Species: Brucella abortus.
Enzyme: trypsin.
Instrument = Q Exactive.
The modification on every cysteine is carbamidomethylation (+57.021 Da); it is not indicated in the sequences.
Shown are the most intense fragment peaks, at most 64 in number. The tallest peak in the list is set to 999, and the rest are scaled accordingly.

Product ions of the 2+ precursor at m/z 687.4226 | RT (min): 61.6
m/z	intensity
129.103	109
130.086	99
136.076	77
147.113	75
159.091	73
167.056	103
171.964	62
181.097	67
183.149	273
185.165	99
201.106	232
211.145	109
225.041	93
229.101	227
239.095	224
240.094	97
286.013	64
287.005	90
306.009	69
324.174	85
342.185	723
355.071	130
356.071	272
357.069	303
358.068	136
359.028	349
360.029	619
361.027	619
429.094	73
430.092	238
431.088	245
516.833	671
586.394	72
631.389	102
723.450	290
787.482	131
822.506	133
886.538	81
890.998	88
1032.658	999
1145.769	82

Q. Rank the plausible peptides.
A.
  MPLPLVHALGVVK (confidence 0.99)

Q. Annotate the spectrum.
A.
y1-H2O	129.10
y1-NH3	130.09
y1	147.11
int. PL-CO	183.15
a2	201.11
int. PL	211.15
b2	229.10
b3-H2O	324.17
b3	342.19
y10(2+)	516.83
y6	586.39
y7	723.45
y10	1032.66